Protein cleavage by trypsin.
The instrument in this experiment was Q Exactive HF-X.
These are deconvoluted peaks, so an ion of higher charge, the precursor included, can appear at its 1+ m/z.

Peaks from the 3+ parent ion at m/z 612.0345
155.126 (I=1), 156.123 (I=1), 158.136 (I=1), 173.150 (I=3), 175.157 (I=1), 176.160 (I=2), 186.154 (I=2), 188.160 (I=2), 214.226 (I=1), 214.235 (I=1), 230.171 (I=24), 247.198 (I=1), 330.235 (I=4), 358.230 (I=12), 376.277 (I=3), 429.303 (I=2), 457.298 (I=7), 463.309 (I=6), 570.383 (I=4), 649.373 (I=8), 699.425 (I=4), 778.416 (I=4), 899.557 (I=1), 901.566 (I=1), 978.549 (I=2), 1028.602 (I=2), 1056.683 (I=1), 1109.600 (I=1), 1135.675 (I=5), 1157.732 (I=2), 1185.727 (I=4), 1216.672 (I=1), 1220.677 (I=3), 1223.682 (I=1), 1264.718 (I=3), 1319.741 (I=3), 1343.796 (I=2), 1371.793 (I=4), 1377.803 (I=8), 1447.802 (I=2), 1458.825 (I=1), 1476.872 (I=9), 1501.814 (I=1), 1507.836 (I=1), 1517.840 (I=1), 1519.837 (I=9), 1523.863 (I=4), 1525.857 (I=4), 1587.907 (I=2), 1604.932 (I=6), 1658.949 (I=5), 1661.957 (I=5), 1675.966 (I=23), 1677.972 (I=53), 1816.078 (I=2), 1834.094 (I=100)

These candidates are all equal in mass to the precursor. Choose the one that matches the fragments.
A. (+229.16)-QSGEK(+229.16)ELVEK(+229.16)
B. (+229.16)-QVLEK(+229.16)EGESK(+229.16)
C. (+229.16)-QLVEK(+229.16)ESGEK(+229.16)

Which one? B, (+229.16)-QVLEK(+229.16)EGESK(+229.16). Counting the matched b and y ions gives 4 for A, 16 for B and 12 for C.

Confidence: 99%
Annotated peaks: 230.171 cleaved tag, 330.235 a1, 358.230 b1, 376.277 y1, 429.303 a2, 457.298 b2, 463.309 y2, 570.383 b3, 649.373 y4, 699.425 b4, 778.416 y5, 1056.683 b5, 1135.675 y6, 1157.732 a6, 1185.727 b6, 1264.718 y7, 1343.796 a8, 1371.793 b8, 1377.803 y8, 1458.825 b9, 1476.872 y9, 1834.094 p